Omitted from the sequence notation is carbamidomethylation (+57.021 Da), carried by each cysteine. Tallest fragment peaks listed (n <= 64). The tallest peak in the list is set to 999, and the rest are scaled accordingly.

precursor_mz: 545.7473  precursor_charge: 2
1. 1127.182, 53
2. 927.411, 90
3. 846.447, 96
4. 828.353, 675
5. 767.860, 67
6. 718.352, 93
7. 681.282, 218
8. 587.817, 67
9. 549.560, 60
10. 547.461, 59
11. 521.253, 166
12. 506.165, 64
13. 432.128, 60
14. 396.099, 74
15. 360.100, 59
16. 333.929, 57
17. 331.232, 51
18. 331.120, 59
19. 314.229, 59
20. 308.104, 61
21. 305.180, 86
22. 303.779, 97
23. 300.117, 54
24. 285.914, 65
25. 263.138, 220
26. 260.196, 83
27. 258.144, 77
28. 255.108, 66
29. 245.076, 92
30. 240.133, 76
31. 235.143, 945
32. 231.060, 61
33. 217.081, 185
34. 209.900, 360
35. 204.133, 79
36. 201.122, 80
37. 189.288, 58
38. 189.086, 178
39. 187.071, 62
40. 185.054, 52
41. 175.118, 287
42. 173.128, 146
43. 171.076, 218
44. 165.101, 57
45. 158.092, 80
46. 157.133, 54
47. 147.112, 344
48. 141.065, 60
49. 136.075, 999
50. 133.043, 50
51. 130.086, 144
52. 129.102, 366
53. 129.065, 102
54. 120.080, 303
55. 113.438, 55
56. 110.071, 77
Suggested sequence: YVFCSETGK - confident, 99%
Molecular formula: C48H71N11O16S | Calculated monoisotopic mass: 1089.4801 Da | Intensity explained: 60% | Bond coverage: 7 of 8 | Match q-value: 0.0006 | Source protein: non-specific serine/threonine protein kinase (LOC116293636, A0A6P8HKP4) | Observed mass: 1089.480 Da | Order not shown by the fragments: S5-E6
Assignments:
- 147.112: y1
- 204.133: y2
- 305.180: y3
- 521.253: y5
- 681.282: y6
- 828.353: y7
- 927.411: y8
- 263.138: b2
- 129.102: y1-H2O
- 130.086: y1-NH3
- 235.143: a2
- 189.086: internal SE-CO
- 217.081: internal SE
- 308.104: internal FC
- 120.080: imm F
- 133.043: imm C(cam)
- 136.075: imm Y

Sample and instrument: The biological material was derived from Actinia fragacea. Recorded for this sample: extract: SDT buffer protein extract, trypsin digest. Enzyme used for proteolysis: trypsin. Instrument used: Q Exactive HF.